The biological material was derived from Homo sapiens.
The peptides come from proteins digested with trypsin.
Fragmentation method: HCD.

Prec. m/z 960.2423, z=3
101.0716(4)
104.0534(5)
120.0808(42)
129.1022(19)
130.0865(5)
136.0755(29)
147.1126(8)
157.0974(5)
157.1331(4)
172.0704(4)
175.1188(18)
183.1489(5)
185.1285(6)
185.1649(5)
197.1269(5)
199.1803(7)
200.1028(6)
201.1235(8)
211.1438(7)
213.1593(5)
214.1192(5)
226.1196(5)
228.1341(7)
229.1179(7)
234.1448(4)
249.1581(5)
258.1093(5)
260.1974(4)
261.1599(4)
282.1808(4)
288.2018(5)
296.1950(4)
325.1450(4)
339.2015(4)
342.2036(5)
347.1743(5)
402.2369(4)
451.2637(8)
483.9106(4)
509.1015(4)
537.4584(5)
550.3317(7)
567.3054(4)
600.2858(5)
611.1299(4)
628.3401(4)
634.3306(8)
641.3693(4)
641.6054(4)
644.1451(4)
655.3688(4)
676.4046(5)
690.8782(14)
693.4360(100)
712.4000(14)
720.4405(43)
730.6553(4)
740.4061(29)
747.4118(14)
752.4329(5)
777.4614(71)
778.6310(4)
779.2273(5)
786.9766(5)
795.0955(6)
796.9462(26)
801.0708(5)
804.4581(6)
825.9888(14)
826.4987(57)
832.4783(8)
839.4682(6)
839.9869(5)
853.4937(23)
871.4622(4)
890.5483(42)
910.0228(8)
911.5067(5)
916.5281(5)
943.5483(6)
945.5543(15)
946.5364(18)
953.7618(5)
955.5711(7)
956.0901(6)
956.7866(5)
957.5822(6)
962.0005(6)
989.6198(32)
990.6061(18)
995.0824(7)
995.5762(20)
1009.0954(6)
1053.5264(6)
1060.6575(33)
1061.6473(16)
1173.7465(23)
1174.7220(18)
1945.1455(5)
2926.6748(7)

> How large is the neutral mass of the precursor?
Taking the proton mass 1.00728 off the m/z and then multiplying by 3 gives 2877.705 Da.

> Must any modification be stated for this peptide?
No, there is none to report.

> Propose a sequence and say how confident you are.
VIRPPNYAGPLMLGLLLAVIGGLVYLR (prob. 0.99)

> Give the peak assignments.
ion	m/z
y1	175.1188
y2	288.2018
y3	451.2637
y4	550.3317
y6	720.4405
y7	777.4614
y8	890.5483
y9	989.6198
y10	1060.6575
y11	1173.7465
y18 2+	956.0901
b2	213.1593
b8	911.5067
b12 2+	655.3688
b14 2+	740.4061
b15 2+	796.9462
b16 2+	853.4937
b17 2+	910.0228
b18 2+	945.5543
b19 2+	995.0824
a2	185.1649
internal AGP	226.1196
internal IGG	228.1341
internal AGPL	339.2015
imm M	104.0534
imm Y	136.0755

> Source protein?
Dolichyl-diphosphooligosaccharide--protein glycosyltransferase subunit MAGT1 (MAGT1, Q9H0U3), residues 180 to 206.

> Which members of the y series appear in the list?
y1, y2, y3, y4, y6, y7, y8, y9, y10, y11 and y18.